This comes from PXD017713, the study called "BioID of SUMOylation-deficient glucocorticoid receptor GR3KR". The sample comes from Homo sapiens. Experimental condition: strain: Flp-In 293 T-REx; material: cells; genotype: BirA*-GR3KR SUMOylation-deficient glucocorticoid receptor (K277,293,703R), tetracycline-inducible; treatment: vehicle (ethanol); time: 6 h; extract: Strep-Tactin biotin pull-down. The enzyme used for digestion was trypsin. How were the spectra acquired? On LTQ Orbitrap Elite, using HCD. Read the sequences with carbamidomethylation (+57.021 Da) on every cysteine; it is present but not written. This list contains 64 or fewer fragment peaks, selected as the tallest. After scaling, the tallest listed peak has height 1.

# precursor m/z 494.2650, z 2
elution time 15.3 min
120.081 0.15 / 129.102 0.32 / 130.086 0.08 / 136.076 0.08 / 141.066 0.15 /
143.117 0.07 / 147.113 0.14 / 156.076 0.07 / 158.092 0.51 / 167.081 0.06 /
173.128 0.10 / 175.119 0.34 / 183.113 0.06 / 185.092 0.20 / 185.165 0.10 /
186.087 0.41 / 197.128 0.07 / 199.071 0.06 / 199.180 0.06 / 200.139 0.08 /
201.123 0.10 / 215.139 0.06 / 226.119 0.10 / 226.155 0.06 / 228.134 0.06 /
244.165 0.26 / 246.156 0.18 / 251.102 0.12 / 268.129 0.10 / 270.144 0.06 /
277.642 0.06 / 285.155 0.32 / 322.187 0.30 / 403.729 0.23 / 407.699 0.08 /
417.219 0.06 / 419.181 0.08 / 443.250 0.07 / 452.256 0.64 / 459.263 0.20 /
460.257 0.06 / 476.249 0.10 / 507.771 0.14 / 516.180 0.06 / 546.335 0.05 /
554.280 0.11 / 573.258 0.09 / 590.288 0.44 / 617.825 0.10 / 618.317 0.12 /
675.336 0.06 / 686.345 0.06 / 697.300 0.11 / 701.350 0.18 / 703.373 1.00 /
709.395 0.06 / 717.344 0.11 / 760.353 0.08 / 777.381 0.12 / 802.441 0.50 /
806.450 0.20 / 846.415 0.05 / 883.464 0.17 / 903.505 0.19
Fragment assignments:
mz,ion
175.119,y1+
246.156,y2+
476.249,y4+
590.288,y5+
703.373,y6+
802.441,y7+
186.087,b2+
285.155,b3+
573.258,y5-NH3+
686.345,y6-NH3+
268.129,b3-NH3+
158.092,a2+
First choice: NAVLNTEAR (99%)
PTMs: none; Cleavages seen: 6 of 8; Protein match: BOS complex subunit NCLN (NCLN, Q969V3); Observed mass: 986.515 Da